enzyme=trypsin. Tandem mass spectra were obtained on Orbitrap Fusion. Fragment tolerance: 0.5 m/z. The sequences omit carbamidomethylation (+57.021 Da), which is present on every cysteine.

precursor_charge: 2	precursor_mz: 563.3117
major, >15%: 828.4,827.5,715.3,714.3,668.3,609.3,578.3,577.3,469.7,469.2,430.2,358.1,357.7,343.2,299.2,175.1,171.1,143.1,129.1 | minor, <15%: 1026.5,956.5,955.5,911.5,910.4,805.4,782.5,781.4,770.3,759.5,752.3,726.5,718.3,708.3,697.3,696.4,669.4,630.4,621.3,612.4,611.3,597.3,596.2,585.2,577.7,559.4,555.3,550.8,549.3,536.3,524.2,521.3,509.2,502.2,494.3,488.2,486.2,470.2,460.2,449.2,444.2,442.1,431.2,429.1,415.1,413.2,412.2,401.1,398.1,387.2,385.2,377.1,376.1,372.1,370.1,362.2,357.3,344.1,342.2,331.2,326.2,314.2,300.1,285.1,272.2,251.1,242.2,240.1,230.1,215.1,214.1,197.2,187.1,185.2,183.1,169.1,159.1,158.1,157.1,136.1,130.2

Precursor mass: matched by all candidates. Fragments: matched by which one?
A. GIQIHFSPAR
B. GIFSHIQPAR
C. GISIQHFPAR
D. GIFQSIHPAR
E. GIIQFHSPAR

A
Matching the b and y ions to the spectrum gives 13 for A, 4 for B, 5 for C, 4 for D and 10 for E.

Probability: 0.99
Fragment matches:
175.1  y1
343.2  y3
430.2  y4
577.3  y5
714.3  y6
357.7  y6++
827.5  y7
955.5  y8
171.1  b2
299.2  b3
549.3  b5
157.1  y1-H2O
326.2  y3-NH3
413.2  y4-NH3
559.4  y5-H2O
697.3  y6-NH3
143.1  a2
521.3  a5
668.3  a6
431.2  y4 iso1
715.3  y6 iso1
828.4  y7 iso1
956.5  y8 iso1